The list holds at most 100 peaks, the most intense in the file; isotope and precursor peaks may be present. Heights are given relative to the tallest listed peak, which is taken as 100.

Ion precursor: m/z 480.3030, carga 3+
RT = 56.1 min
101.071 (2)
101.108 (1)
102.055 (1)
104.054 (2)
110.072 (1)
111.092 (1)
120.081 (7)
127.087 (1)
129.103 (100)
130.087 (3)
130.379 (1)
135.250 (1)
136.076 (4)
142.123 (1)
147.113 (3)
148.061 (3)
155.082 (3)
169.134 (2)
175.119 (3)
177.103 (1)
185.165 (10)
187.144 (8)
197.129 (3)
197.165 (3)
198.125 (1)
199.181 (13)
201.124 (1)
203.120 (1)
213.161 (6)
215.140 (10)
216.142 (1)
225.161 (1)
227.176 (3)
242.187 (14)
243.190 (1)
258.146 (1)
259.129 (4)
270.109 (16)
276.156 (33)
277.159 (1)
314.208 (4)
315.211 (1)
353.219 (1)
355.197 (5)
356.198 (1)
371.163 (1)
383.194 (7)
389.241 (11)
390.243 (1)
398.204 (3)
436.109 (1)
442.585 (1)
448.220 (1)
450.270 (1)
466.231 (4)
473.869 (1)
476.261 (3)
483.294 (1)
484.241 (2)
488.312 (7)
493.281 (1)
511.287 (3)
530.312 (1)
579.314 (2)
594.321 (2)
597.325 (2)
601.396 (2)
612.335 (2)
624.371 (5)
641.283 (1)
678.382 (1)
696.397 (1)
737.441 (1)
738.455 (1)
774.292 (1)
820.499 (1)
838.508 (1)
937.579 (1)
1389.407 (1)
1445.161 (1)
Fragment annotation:
  101.108 K immonium
  102.055 E immonium
  148.061 y_1
  169.134 b_3-H2O 2+
  199.181 a_2
  227.176 b_2
  258.146 y_2-H2O
  259.129 y_2-NH3
  270.109 int. PGD
  276.156 y_2
  277.159 y_2 iso1
  314.208 int. TLV
  315.211 int. TLV iso1
  383.194 int. PGDL
  389.241 y_3
  390.243 y_3 iso1
  398.204 int. KPGD
  484.241 int. PGDLT
  488.312 y_4
  597.325 int. PGDLTL
  601.396 y_5
  624.371 b_6
  820.499 b_8-H2O
  838.508 b_8
Top candidate: LLKPGDLTLVIKE (very high, 99%)
Elemental formula: C67H119N15O19
Calculated mass: 1437.8807 Da
Precursor error: +4.5 ppm
Explained intensity: 35%
Backbone bonds with an ion: 7 of 12
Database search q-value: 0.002
Residues the ladder does not order: K3-D6, L7-T8

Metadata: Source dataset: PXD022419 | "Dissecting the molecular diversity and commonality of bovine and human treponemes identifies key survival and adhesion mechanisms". Conditions of this sample: material: cell pellet. Peptides were produced with trypsin as the protease. MS instrument: Q Exactive.